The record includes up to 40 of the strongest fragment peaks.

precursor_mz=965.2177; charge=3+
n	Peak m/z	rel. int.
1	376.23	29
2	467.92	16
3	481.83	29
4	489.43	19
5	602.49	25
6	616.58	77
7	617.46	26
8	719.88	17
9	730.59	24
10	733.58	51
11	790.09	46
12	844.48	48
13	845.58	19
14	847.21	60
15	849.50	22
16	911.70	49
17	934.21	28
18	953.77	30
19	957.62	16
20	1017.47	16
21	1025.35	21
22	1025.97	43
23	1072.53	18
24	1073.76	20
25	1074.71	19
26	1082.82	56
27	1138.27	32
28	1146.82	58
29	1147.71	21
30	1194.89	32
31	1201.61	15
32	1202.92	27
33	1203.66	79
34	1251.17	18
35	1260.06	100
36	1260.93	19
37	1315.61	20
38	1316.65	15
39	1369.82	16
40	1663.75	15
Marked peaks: b18 2+ at 1260.06; b7 2+ at 616.58; b11 2+ at 847.21; b16 2+ at 1146.82; b15 2+ at 1082.82; b9 2+ at 733.58; b12 2+ at 911.70; y5 at 844.48; b10 2+ at 790.09; b14 2+ at 1025.97; y1 at 376.23; b4 2+ at 481.83; b17 2+ at 1202.92; y3 at 602.49; y4 at 730.59; b3 at 849.50; b15-H2O 2+ at 1073.76; y9 at 1315.61; y5 isotope at 845.58; y2 at 489.43; y7 at 1072.53; b18-NH3 2+ or b18-H2O 2+ at 1251.17; y6 at 957.62; y8 at 1201.61; y9 isotope at 1316.65
Proposed peptides:
  (tmt)-DK(tmt)FLPGDSFLNEDLNQLIK(tmt) - 99%
Mods: a TMT 6/10/11-plex tag on the N-terminus, a TMT 6/10/11-plex tag on K2 and a TMT 6/10/11-plex tag on K19; Calculated monoisotopic mass: 2892.6205 Da; Error: +3.7 ppm; Share of listed intensity explained: 70%; From protein: Nucleolar complex protein 3 homolog (Noc3l, Q8VI84); Location: 758-776; Neutral mass: 2892.631 Da; Order taken from the database: D1-F3, P5-D7, S8-F9

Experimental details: Origin (species): Mus musculus. Protease for the digest: trypsin. Instrument = LTQ Orbitrap Velos; fragmentation = CID. The fragment scans are low resolution (about ±0.5 m/z).